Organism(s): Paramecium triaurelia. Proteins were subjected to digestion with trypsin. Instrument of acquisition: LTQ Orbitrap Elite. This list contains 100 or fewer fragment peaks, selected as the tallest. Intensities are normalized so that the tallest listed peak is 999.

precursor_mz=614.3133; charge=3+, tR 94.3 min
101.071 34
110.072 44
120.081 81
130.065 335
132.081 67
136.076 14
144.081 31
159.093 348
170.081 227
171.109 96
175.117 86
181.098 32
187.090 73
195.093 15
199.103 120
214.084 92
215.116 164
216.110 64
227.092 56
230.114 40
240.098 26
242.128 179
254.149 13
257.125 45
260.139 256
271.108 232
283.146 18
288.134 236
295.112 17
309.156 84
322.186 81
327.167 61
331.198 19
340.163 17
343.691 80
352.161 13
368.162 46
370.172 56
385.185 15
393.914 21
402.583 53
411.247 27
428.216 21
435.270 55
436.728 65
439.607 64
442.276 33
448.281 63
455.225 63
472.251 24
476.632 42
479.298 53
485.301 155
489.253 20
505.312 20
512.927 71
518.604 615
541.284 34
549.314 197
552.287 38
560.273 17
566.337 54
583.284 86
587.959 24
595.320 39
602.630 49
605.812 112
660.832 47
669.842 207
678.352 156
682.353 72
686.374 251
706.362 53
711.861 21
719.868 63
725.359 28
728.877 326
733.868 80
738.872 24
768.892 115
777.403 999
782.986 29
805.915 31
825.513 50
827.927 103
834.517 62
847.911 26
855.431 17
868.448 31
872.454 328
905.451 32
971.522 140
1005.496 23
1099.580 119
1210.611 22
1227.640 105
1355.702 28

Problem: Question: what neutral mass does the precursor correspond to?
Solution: Multiplying (m/z − 1.00728) by 3 gives a neutral mass of 1839.918 Da.

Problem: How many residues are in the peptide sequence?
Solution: Number of residues: 14.

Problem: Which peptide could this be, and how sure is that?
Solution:
- WTPTQQQVWHNIFR | 99%

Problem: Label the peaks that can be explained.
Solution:
175.117: y1
322.186: y2
435.270: y3
549.314: y4
686.374: y5
343.691: y5++
872.454: y6
436.728: y6++
971.522: y7
1099.580: y8
1227.640: y9
1355.702: y10
678.352: y10++
728.877: y11++
777.403: y12++
518.604: y12+++
827.927: y13++
552.287: y13+++
288.134: b2
385.185: b3
855.431: y6-NH3
428.216: y6-NH3++
1210.611: y9-NH3
605.812: y9-NH3++
669.842: y10-NH3++
719.868: y11-H2O++
768.892: y12-NH3++
260.139: a2
230.114: int TQ
257.125: int QQ
309.156: int PTQ-H2O
327.167: int PTQ
455.225: int PTQQ
583.284: int PTQQQ
682.353: int PTQQQV
101.071: immonium Q
110.072: immonium H
120.081: immonium F
159.093: immonium W